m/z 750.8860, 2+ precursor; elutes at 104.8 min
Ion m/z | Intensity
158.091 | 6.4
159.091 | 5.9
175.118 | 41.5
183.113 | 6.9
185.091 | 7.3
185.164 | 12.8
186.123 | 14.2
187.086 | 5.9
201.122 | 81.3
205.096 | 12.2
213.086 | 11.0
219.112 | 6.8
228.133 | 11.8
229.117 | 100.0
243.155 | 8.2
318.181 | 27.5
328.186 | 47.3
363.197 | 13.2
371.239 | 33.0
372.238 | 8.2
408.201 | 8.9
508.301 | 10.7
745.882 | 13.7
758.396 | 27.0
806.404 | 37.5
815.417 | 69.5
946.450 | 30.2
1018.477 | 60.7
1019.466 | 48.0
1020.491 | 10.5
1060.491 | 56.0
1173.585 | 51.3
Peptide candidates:
1. DLVLNMGYSHPVR (high, 99%)
PTMs: none
Chemical formula: C66H105N19O19S
Theoretical neutral mass: 1499.7555 Da
Precursor error: +1.3 ppm
Explained intensity: 64%
Backbone bonds with an ion: 9 of 12
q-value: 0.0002
Marked peaks: 158.09 y1-17, 175.12 y1, 201.12 a2, 228.13 int(LN), 229.12 b2, 328.19 b3, 371.24 y3, 508.30 y4, 758.40 y6, 815.42 y7, 946.45 y8, 1060.49 y9, 1173.59 y10

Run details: Experimental condition: organism: marine phytoplankton community (marine metagenome); material: seawater particulate biomass on GFF filter; setting: coastal Antarctic surface ocean, shipboard incubation. For digestion, trypsin was used. The data come from Orbitrap Fusion.